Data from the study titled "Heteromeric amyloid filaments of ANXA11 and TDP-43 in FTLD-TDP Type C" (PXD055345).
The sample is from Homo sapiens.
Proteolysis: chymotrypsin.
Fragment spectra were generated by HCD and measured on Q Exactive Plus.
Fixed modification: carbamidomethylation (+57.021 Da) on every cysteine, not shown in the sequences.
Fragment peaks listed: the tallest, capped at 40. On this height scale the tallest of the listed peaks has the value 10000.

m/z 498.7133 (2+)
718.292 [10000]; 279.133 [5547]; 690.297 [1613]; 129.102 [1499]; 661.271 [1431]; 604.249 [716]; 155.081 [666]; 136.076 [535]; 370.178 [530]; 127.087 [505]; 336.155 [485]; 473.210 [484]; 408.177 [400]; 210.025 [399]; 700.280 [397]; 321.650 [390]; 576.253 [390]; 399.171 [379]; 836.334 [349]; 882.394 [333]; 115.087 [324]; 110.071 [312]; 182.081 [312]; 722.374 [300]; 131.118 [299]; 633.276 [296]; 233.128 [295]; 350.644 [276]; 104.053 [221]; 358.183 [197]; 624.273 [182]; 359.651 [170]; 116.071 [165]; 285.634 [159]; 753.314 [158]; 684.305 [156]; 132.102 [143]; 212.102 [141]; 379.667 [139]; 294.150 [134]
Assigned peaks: 182.08 = y1; 279.13 = y2; 336.16 = y3; 358.18 = b4; 473.21 = b5; 604.25 = b6; 661.27 = b7; 718.29 = b8; 359.65 = b8(2+); 408.18 = b9(2+); 700.28 = b8-H2O; 350.64 = b8-H2O(2+); 399.17 = b9-H2O(2+); 576.25 = a6; 633.28 = a7; 690.30 = a8; 127.09 = internal-GP-CO; 155.08 = internal-GP; 212.10 = internal-GGP; 104.05 = immonium M; 136.08 = immonium Y
Top hit: GGSRN[Deamidated]MGGPY
ID confidence: 0.99
Theoretical neutral mass: 995.4131 Da; Bond coverage: 6 of 9; Protein: Heterogeneous nuclear ribonucleoproteins A2/B1 (HNRNPA2B1, P22626); Position in protein: 322-331; Protein's organism: Homo sapiens